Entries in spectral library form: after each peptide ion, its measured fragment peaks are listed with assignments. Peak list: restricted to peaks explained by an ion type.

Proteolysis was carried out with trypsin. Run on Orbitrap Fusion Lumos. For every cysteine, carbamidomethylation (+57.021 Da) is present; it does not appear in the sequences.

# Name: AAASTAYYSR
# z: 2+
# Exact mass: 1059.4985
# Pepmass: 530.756
#m/z	height	ion
115.087	23.6	a2+
136.076	4.0	Y immonium
143.081	54.6	b2+
159.077	4.8	internal AS
173.092	2.4	internal TA
175.119	16.1	y1+
212.103	2.9	internal AAS-H2O
214.119	15.6	b3+
230.114	2.6	internal AAS
245.125	3.8	y2-NH3+
262.151	5.3	y2+
283.141	3.4	b4-H2O+
301.153	2.7	b4+
336.158	2.1	internal TAY
384.188	3.2	b5-H2O+
408.189	6.3	y3-NH3+
425.216	19.0	y3+
571.254	3.1	y4-NH3+
588.280	54.5	y4+
659.316	67.3	y5+
742.354	16.8	y6-H2O+
760.365	68.3	y6+
829.386	14.0	y7-H2O+
847.396	99.0	y7+
900.422	13.2	y8-H2O+
918.433	100.0	y8+
989.470	10.0	y9+
How sure: 99%

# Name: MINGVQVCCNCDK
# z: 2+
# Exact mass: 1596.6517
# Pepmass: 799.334
#m/z	height	ion
147.113	4.9	y1+
172.072	19.4	internal NG
200.140	4.3	internal IN-CO
217.137	100.0	a2+
228.135	14.9	internal IN
245.132	21.5	b2+
260.106	4.4	internal VC
262.140	6.7	y2+
271.140	30.3	internal NGV
275.081	9.1	internal CN
285.157	15.3	internal ING
321.070	8.6	internal CC
359.175	8.6	b3+
388.165	3.7	internal QVC
399.197	3.9	internal NGVQ
404.161	3.5	y3-H2O+
416.196	11.9	b4+
422.172	29.0	y3+
435.112	15.7	internal CCN
519.188	11.1	y4-NH3+
533.201	4.5	y8-H2O++
536.214	25.6	y4+
550.136	6.5	internal CNCD
595.144	5.9	internal CCNC
679.219	12.3	y5-NH3+
696.244	38.9	y5+
839.248	18.5	y6-NH3+
856.274	86.7	y6+
955.342	52.6	y7+
1066.376	51.5	y8-NH3+
1083.400	38.0	y8+
1182.470	5.4	y9+
1239.492	19.5	y10+
1353.542	11.7	y11+
How sure: 99%

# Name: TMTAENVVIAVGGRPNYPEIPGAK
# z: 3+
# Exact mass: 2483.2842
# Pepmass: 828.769
#m/z	height	ion
173.092	8.2	internal TA
205.100	52.2	a2+
218.150	7.8	y2+
226.118	17.5	internal PGA
227.103	5.4	internal PE
233.095	28.0	b2+
244.092	7.3	internal EN
275.171	12.2	y3+
315.129	7.4	internal AEN
334.143	9.5	b3+
343.161	5.3	internal ENV
354.214	7.3	y4-H2O+
372.223	100.0	y4+
387.171	5.0	b4-H2O+
414.199	6.2	internal AENV
416.175	6.1	internal TAEN
485.309	5.9	y5+
711.409	6.7	y7+
727.885	6.7	y14++
747.331	9.3	b7+
1355.693	12.7	y13+
1454.779	10.3	y14+
1525.803	29.4	y15+
1592.807	16.2	b16-H2O+
1638.864	13.3	y16+
1737.957	34.2	y17+
How sure: 99%

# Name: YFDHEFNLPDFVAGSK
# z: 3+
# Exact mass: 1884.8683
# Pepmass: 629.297
#m/z	height	ion
185.093	2.8	internal PD-CO
200.140	2.3	internal NL-CO
213.088	10.8	internal PD
228.135	2.2	internal NL
234.145	3.8	y2+
253.093	3.1	internal DH
267.109	3.1	internal HE
283.145	4.4	a2+
291.167	9.2	y3+
360.156	13.9	internal PDF
362.204	21.1	y4+
382.138	4.5	internal DHE
459.225	4.8	internal PDFV
461.273	8.1	y5+
535.232	5.6	a4+
563.226	6.9	b4+
608.343	22.6	y6+
664.273	6.0	a5+
692.269	19.4	b5+
723.367	31.3	y7+
802.411	6.2	y8-H2O+
811.344	7.7	a6+
820.420	100.0	y8+
839.336	15.5	b6+
925.384	7.1	a7+
936.357	6.2	b7-NH3+
953.378	53.8	b7+
1038.464	3.6	a8+
1066.465	10.2	b8+
How sure: 99%

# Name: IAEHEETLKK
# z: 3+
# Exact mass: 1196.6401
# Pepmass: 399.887
#m/z	height	ion
129.102	100.0	y1-H2O+
130.086	26.4	y1-NH3+
147.112	41.7	y1+
157.133	20.0	a2+
275.208	17.4	y2+
320.136	6.9	internal AEH-H2O
338.146	17.8	internal AEH
378.141	10.1	internal EHE-H2O
396.152	14.2	internal EHE
467.189	15.1	internal AEHE
489.340	8.1	y4+
497.200	7.5	internal HEET
542.786	14.6	y9++
618.382	11.9	y5+
747.422	28.7	y6+
792.351	10.7	b7-H2O+
810.367	6.5	b7+
884.484	82.8	y7+
995.520	19.4	y8-H2O+
How sure: 99%

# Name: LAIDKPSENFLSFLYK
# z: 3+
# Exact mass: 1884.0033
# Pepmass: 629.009
#m/z	height	ion
157.134	25.1	a2+
185.129	17.3	b2+
201.123	2.9	internal LS
229.119	2.7	internal ID
233.166	2.2	internal FL-CO
235.108	4.1	internal SF
244.130	17.1	internal DK
261.160	2.6	internal FL
292.166	2.1	y2-H2O+
310.177	20.8	y2+
330.183	3.2	internal FLS-H2O
348.193	8.0	internal FLS
423.261	6.8	y3+
428.181	3.3	internal PSEN
570.330	8.7	y4+
575.251	3.5	internal PSENF
657.363	31.9	y5+
770.448	20.8	y6+
794.416	4.2	y13++
850.940	2.2	y14++
854.464	3.0	b8+
917.519	11.8	y7+
968.511	8.0	b9+
1031.556	9.0	y8+
1115.566	2.6	b10+
1160.601	4.6	y9+
1229.624	2.1	y10-H2O+
1247.635	14.6	y10+
1326.676	3.0	y11-H2O+
1327.671	9.7	y11-NH3+
1344.690	100.0	y11+
1455.767	4.0	y12-NH3+
1472.778	19.1	y12+
1682.870	2.7	y14-H2O+
1771.926	10.7	y15+
How sure: 99%